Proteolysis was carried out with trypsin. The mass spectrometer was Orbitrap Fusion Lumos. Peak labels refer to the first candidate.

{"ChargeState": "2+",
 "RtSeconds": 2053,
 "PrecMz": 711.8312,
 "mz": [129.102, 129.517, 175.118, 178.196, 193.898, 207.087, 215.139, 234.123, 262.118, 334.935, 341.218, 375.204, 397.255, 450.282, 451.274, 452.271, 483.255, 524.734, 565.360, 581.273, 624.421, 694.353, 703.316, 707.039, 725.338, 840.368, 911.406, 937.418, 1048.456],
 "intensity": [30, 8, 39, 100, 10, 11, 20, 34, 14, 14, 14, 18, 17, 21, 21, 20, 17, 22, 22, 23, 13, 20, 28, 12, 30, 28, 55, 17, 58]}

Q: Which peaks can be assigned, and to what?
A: y8 (1048.456), y7 (911.406), y1 (175.118), a2 (234.123), y5 (725.338), y6 (840.368), prec-17^2 (703.316), y9^2 (581.273), y8^2 (524.734), y3 (450.282), b3 (375.204), b2 (262.118)

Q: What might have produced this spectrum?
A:
#1 NFLHADC(+57.02)DKFR - firm, 99%

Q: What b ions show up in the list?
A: b2 and b3.

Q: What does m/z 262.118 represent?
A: Ion: b2. m/z: 262.118. Corresponds to the first 2 residues (NF), charge 1+.